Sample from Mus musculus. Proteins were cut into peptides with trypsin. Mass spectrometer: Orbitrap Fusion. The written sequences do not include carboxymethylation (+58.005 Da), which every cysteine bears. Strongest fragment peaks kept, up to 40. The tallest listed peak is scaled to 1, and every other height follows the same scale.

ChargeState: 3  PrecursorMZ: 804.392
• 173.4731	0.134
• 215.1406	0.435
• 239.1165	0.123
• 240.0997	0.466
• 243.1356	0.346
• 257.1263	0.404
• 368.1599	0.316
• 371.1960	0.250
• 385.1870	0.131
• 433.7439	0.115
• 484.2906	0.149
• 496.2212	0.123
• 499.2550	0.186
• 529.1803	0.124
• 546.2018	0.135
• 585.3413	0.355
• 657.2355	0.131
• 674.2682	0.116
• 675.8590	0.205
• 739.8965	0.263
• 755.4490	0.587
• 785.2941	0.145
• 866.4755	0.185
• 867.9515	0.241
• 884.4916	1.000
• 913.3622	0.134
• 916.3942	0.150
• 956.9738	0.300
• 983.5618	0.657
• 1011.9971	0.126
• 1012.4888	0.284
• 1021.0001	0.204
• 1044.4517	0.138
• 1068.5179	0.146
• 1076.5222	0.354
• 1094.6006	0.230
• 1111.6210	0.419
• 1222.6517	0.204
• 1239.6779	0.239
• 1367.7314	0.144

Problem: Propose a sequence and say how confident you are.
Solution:
  LEQQCQQQQQQVEGLTHSLK - confident, 99%

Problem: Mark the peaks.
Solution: a2 215.14, internal TH 239.12, b2 243.14, internal QQ 257.13, b3 371.20, internal QQQ 385.19, y8-H2O++ 433.74, y4 484.29, b4 499.26, internal QQCQ 546.20, y5 585.34, y12-NH3++ 675.86, y13-NH3++ 739.90, y7 755.45, y8-H2O 866.48, y15-NH3++ 867.95, y8 884.49, b7 916.39, y16++ 956.97, y9 983.56, y17-H2O++ 1012.00, y17-NH3++ 1012.49, y17++ 1021.00, b8 1044.45, y18-NH3++ 1076.52, y10-NH3 1094.60, y10 1111.62, y11-NH3 1222.65, y11 1239.68, y12 1367.73

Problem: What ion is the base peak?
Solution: m/z 884.4916 is identified as y8, representing the last 8 residues (EGLTHSLK), charge 1+.

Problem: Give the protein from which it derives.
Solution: Nuclear mitotic apparatus protein 1 (Numa1, E9Q7G0), residues 1128 to 1147.